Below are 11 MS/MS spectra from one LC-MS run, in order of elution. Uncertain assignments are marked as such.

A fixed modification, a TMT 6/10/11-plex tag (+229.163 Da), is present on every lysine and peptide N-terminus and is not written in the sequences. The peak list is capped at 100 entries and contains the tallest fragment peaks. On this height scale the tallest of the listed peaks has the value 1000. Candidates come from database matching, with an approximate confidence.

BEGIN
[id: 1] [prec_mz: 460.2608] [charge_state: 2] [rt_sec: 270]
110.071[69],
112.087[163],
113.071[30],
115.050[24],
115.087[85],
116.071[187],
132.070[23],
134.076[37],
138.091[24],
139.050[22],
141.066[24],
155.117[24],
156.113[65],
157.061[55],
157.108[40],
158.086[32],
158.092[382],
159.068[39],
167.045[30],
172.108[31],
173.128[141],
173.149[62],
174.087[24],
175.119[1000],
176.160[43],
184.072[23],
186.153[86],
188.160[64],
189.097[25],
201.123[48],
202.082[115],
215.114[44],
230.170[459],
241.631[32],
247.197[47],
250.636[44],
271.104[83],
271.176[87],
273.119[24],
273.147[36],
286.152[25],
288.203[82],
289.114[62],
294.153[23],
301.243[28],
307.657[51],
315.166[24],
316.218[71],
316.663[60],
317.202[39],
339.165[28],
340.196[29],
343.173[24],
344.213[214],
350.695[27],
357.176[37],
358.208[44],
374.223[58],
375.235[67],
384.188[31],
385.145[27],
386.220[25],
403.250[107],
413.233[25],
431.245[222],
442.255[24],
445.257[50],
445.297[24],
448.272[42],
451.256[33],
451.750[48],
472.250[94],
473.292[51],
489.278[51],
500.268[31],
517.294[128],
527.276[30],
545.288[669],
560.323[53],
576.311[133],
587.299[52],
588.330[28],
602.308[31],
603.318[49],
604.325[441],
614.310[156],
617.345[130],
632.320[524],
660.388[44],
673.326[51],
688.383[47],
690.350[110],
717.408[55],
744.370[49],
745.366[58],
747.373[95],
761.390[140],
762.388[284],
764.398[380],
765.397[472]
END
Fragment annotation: 175.119 -> y1 +R; 603.318 -> y7; 317.202 -> b1 +S; 374.223 -> b2 +G; 473.292 -> b3 +V; 560.323 -> b4 +S; 617.345 -> b5 +G; 688.383 -> b6 +A; 157.108 -> y1-18; 158.092 -> y1-17; 215.114 -> y2-17; 286.152 -> y3-17; 343.173 -> y4-17; 445.297 -> a3; 660.388 -> a6; 451.256 -> precursor-18(2+); 451.750 -> precursor-17(2+); 273.119 -> internal SGAG; 315.166 -> internal VSGA; 112.087 -> immonium R-17; 230.170 -> tag ion
Likeliest peptide: SGVSGAGR (0.85)
Error: -1.7 ppm
Bonds covered: 7 of 7
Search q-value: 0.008
Organism: Pisum sativum
Order not fixed by the main ion series: none

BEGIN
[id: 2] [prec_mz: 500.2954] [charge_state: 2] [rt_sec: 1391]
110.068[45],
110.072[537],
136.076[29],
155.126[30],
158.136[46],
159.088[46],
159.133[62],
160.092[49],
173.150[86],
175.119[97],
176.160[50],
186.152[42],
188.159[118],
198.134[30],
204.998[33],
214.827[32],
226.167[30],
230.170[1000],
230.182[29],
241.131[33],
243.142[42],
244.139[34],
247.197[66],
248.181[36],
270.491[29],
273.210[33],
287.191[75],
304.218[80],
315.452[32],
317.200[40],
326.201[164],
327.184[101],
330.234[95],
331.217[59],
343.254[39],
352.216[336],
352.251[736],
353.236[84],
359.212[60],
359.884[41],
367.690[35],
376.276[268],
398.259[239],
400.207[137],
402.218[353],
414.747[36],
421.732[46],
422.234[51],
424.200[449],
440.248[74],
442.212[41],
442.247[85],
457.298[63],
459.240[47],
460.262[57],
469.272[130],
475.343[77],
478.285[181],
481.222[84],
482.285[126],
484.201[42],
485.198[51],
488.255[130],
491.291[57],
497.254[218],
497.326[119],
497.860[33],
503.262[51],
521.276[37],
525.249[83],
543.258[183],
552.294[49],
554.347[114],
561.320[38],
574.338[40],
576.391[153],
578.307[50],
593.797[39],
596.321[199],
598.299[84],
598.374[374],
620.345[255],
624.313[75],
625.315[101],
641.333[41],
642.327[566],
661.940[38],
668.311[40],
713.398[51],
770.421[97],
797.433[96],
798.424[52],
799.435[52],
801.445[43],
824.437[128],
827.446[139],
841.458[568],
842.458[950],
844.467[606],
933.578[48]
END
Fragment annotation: none made
Likeliest peptide: no confident match

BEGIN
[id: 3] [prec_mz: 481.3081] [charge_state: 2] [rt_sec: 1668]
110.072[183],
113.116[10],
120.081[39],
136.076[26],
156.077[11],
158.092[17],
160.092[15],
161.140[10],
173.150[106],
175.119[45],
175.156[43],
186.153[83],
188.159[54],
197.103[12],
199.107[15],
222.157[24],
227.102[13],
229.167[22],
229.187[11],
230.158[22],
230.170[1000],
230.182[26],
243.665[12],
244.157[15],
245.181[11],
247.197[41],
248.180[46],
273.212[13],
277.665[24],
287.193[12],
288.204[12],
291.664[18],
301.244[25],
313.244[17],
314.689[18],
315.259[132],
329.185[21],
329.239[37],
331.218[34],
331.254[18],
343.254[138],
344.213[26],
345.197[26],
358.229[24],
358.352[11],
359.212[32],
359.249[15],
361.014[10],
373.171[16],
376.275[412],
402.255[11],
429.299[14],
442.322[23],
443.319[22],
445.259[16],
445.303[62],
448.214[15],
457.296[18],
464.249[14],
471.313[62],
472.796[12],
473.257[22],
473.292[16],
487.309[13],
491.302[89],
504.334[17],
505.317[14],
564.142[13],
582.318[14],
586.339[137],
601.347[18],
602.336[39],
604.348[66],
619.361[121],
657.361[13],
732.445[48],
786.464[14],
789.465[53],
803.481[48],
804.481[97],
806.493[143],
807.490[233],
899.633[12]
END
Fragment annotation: none made
Likeliest peptide: no confident match

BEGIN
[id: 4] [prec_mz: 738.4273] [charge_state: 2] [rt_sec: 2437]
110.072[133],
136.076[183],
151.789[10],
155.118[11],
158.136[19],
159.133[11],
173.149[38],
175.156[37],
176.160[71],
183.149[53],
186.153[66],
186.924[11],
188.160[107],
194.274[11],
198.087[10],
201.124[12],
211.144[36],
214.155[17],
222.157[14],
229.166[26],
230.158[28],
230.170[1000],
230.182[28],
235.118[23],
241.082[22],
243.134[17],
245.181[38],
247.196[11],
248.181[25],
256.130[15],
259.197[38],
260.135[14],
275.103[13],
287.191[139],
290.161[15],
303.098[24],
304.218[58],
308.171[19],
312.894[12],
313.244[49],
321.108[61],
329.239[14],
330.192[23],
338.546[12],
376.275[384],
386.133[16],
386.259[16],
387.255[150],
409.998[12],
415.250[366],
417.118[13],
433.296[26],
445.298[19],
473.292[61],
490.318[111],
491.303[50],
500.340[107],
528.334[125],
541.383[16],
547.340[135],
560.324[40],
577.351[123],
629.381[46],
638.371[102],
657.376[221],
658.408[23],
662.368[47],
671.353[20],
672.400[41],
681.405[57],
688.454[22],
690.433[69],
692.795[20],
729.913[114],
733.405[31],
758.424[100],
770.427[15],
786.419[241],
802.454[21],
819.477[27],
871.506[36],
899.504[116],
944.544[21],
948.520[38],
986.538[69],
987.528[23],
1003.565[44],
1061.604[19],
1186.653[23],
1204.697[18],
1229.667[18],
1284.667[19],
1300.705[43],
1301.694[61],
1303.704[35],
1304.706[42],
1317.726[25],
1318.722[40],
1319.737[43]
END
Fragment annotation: none made
Likeliest peptide: unidentified

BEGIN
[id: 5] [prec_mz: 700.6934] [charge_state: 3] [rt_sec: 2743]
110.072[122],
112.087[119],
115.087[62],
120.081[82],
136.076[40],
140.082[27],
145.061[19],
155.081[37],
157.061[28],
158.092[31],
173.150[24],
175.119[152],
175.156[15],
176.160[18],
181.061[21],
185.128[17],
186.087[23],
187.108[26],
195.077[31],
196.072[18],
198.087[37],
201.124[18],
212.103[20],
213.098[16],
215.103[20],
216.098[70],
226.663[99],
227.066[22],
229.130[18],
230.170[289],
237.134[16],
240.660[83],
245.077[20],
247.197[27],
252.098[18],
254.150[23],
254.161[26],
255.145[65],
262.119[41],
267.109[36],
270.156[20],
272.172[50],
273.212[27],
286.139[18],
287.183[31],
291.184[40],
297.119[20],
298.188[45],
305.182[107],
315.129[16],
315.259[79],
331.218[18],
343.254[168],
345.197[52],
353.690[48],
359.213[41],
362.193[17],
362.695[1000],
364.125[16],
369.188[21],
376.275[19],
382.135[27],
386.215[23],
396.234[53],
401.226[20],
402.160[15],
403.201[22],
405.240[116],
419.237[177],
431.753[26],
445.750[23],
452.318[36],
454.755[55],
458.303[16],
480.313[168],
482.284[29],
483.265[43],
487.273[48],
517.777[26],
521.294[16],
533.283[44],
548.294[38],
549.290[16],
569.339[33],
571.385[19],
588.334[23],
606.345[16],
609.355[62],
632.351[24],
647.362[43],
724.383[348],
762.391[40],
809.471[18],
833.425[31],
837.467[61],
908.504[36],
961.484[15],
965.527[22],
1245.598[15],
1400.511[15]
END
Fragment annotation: none made
Likeliest peptide: unidentified

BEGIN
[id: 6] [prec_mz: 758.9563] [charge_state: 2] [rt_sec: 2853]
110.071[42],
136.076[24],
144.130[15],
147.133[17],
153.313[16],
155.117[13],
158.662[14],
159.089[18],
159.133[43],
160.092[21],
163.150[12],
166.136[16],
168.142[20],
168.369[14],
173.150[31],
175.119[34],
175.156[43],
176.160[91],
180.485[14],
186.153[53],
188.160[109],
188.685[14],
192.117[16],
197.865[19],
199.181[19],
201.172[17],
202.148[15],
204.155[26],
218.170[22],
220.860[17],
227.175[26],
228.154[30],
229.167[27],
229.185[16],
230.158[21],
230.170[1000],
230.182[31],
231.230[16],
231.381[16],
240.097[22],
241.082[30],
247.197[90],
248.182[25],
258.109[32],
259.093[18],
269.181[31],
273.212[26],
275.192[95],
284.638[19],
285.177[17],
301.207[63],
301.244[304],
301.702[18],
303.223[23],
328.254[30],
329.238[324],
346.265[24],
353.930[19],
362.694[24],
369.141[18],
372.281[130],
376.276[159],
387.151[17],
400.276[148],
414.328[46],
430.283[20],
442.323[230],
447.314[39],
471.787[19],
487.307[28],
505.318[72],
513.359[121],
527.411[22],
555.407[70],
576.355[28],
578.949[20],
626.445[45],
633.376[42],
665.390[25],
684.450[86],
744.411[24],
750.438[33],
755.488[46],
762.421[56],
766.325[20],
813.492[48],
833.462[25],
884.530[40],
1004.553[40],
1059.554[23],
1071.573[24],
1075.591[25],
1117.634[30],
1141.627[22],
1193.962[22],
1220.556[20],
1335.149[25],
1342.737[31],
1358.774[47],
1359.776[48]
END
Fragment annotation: 376.276 -> y1 +K; 505.318 -> y2 +E; 633.376 -> y3 +Q; 762.421 -> y4 +E; 1004.553 -> y6 +LE; 1117.634 -> y7 +L; 301.207 -> b1 +A; 400.276 -> b2 +V; 513.359 -> b3 +L; 626.445 -> b4 +L; 755.488 -> b5 +E; 884.530 -> b6 +E; 1141.627 -> b8 +QE; 487.307 -> y2-18; 744.411 -> y4-18; 273.212 -> a1; 372.281 -> a2; 750.438 -> precursor-17(2+); 369.141 -> internal EEQ-18; 387.151 -> internal EEQ; 230.170 -> tag ion
Likeliest peptide: AVLLEEQEK (0.98)
Error: +4.4 ppm
Bonds covered: 8 of 8
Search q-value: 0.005
Order not fixed by the main ion series: none

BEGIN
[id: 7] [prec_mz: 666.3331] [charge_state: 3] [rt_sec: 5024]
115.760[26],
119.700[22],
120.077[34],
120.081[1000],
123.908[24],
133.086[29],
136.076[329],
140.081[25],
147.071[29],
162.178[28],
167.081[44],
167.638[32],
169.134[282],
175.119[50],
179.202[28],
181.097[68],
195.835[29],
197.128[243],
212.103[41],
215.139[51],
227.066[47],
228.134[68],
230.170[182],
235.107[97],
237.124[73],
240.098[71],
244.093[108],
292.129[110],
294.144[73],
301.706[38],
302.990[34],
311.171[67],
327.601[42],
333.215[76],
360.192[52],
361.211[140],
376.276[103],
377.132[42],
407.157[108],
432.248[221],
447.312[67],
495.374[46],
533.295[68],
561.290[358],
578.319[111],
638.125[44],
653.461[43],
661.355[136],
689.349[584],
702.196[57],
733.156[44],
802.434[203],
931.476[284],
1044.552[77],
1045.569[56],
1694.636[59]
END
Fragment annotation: 237.124 -> y2 +FA; 361.211 -> b1 +M; 432.248 -> b2 +A; 561.290 -> b3 +E; 689.349 -> b4 +Q; 802.434 -> b5 +L; 931.476 -> b6 +E; 1044.552 -> b7 +L; 333.215 -> a1; 533.295 -> a3; 661.355 -> a4; 169.134 -> internal PV-28; 197.128 -> internal PV; 212.103 -> internal NP; 228.134 -> internal LN; 244.093 -> internal QD; 292.129 -> internal YQ; 311.171 -> internal NPV; 360.192 -> internal PVY; 407.157 -> internal YQD; 120.081 -> immonium F; 136.076 -> immonium Y; 230.170 -> tag ion
Likeliest peptide: MAEQLELNPVYQDFA (0.90)
Error: -2.0 ppm
Bonds covered: 8 of 14
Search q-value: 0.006
Organism: Pisum sativum
Order not fixed by the main ion series: N8-D13, F14-A15

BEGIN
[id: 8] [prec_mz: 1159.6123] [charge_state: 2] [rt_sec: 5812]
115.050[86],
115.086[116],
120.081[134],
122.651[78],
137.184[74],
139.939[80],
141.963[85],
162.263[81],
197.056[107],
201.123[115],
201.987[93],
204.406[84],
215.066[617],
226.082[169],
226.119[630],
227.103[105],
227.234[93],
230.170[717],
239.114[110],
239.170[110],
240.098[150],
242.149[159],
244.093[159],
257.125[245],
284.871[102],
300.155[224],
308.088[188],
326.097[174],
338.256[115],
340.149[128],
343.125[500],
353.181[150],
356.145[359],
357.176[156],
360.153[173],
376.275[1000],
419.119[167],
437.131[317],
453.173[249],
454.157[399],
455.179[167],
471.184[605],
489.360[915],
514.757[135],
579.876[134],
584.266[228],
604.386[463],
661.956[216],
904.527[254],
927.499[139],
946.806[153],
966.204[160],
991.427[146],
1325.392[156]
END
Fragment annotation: none made
Likeliest peptide: unidentified

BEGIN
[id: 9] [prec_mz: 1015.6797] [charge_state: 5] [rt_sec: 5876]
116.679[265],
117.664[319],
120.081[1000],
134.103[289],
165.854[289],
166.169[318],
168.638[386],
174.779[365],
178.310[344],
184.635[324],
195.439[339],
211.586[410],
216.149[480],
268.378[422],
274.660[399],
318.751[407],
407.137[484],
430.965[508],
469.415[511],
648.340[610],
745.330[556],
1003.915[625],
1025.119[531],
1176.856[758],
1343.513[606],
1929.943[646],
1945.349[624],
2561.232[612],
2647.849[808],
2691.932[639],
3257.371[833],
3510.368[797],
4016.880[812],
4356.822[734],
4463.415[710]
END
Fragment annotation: none made
Likeliest peptide: unassigned

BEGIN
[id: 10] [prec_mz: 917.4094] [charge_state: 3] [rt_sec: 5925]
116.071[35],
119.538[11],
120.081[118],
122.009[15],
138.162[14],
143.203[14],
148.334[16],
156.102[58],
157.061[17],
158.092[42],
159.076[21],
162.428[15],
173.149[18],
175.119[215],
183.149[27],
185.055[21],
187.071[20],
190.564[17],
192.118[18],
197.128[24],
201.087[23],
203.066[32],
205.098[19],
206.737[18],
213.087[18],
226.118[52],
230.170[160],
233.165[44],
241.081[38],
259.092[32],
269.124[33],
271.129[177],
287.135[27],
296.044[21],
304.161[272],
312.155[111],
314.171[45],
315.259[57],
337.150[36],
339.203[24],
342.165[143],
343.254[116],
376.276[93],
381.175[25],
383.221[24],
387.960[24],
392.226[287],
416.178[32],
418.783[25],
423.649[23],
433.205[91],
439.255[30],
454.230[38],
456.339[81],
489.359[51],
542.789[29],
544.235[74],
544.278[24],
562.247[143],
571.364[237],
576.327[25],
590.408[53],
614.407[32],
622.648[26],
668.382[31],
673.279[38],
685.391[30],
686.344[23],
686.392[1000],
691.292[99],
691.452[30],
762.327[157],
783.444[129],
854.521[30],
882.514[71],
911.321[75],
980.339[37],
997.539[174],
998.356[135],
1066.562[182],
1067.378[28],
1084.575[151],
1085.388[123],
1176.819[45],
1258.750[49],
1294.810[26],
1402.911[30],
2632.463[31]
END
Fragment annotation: none made
Likeliest peptide: none found

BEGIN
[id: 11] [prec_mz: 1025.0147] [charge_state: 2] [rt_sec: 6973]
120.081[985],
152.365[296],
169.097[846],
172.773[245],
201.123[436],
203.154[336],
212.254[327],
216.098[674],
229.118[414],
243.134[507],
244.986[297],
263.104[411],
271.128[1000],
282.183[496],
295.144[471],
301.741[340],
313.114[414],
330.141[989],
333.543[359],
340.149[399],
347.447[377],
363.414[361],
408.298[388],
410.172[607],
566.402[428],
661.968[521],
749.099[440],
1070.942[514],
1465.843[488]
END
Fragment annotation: none made
Likeliest peptide: unidentified

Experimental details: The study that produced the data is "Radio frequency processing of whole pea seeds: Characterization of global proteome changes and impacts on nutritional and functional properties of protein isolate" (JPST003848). Sample: Lathyrus oleraceus subsp. oleraceus. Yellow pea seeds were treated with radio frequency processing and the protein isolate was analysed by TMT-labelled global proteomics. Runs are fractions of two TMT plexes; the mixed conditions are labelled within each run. Conditions of this sample: material: seed protein isolate. enzyme=trypsin. Fragmentation was carried out by HCD, with Q Exactive as the instrument.